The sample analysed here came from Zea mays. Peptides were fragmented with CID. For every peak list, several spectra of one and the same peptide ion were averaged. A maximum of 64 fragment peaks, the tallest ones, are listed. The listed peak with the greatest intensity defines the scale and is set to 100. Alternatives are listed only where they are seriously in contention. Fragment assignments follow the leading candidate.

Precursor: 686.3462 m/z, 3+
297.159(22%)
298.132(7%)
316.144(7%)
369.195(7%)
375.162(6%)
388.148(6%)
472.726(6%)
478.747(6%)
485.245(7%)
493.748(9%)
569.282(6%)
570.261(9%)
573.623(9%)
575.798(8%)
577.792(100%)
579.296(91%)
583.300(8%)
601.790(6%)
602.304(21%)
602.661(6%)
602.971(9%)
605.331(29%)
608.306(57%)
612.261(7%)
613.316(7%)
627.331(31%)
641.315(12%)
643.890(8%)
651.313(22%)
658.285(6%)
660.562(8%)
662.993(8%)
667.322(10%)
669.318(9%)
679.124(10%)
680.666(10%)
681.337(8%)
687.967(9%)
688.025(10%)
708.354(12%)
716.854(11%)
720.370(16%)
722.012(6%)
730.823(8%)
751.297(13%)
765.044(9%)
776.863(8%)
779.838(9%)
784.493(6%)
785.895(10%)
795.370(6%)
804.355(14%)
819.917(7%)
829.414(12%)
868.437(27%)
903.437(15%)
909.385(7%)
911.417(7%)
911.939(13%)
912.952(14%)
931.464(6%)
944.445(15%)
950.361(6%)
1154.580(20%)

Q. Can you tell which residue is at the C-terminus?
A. Residue: arginine (R).

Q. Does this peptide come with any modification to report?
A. Yes. Modification entry: deamidation on N11.

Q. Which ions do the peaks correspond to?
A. {"605.331": "y5", "829.414": "y7 +SH", "944.445": "y8 +N(+0.98)", "472.726": "y8²⁺", "1154.580": "y10 +PL", "577.792": "y10²⁺", "627.331": "y11²⁺ +V", "720.370": "y12²⁺ +W", "819.917": "y14²⁺ +AQ", "868.437": "y15²⁺ +P", "579.296": "y15³⁺", "911.939": "y16²⁺ +S", "608.306": "y16³⁺", "804.355": "b7", "903.437": "b8 +V", "569.282": "y10-NH3²⁺", "680.666": "precursor-NH3³⁺", "298.132": "LN(+0.98)S-H2O internal", "316.144": "LN(+0.98)S internal", "485.245": "AQWV internal"}

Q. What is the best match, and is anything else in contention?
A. AYSPAQWVPLN(+0.98)SHPVFSR (prob. 99%)